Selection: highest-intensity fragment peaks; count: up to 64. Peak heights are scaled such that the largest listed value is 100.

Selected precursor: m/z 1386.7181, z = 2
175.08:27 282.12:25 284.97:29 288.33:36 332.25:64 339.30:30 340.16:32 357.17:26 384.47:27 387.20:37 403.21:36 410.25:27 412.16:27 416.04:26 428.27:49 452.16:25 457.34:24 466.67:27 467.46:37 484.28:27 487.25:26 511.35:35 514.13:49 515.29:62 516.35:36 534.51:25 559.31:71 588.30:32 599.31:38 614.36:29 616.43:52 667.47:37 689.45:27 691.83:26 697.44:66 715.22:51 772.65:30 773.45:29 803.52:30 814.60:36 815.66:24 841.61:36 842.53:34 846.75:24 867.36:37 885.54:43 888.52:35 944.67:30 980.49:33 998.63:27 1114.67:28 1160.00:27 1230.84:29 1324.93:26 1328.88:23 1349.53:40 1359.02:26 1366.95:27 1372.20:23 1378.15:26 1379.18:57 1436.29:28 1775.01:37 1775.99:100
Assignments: y2+ 288.33 | y3+ 387.20 | y4+ 515.29 | y5+ 614.36 | y7+ 814.60 | y10+ 1114.67 | y12+ 1328.88 | y16+ 1775.01 | y17++ 944.67 | b3+ 332.25 | b4+ 403.21 | b6+ 559.31 | b7+ 616.43 | b10+ 885.54 | b11+ 998.63 | b8-H2O+ 697.44 | a2+ or y1+ 175.08 | y7+ isotope 815.66
Plausible peptides: {"AMEAGVGVGILPDYAVDGNESLVQVLR": "99%"}
Modified residues: none
Chemical formula: C121H198N32O40S
Precursor error: +1.9 ppm
Explained intensity: 32%
Protein's organism: Methylorubrum extorquens
Observed mass: 2771.422 Da
Stretches of unproven order: A1-E3, G5-V6, V8-I10, P12-A15, V16-D17, G18-E20, S21-L22, L26-R27

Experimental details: The sample is from Methylorubrum extorquens PA1. Experimental condition: strain: PA1; material: bacterial cells. Enzyme: trypsin. Instrument: Orbitrap Fusion, HCD. Fragment tolerance: 0.5 m/z.